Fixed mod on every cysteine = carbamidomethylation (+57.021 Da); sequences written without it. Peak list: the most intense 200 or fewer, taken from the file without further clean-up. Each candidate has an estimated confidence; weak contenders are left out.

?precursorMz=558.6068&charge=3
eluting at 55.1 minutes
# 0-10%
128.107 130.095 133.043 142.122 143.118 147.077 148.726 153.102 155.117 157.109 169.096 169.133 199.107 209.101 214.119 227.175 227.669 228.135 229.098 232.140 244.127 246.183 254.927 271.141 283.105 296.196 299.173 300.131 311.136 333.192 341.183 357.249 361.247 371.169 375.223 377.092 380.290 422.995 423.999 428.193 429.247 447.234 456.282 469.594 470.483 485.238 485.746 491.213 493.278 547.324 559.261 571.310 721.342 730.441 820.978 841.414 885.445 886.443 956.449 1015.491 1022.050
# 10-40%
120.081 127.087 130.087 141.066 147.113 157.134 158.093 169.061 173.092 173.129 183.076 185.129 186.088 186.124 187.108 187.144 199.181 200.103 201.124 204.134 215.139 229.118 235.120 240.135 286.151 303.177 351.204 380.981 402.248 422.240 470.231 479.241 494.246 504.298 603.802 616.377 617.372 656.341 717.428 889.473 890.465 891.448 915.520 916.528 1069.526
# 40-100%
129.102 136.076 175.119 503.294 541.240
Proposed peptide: ANNAPHLDGQYAAFGK, probability 99%
Modifications: none
Molecular formula: C74H108N22O23
Theoretical neutral mass: 1672.7958 Da
Precursor mass error: +1.7 ppm
Matched intensity: 31%
Cleavages seen: 13 of 15
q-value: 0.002
Precursor neutral mass: 1672.799 Da
Order not fixed by the main ion series: A1-N2, G9-Q10
Fragment matches: {"129.102": "y1-18", "136.076": "Y immonium", "204.134": "y2", "120.081": "F immonium", "130.087": "y1-17", "147.113": "y1", "351.204": "y3", "422.240": "y4", "186.088": "b2", "158.093": "a2", "186.124": "y2-18", "656.341": "y6", "603.802": "y11^2+", "187.108": "y2-17", "1069.526": "y10", "169.061": "b2-17", "493.278": "y5", "300.131": "b3", "841.414": "y8", "283.105": "b3-17", "956.449": "y9", "333.192": "y3-18", "371.169": "b4"}

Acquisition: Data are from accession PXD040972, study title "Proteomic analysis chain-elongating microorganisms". Experimental condition: organism: Clostridium kluyveri-dominated enrichment culture; material: cell pellet; medium: mineral medium. The digest was prepared with trypsin. Mass spectrometer: Q Exactive. Fragmentation method: HCD.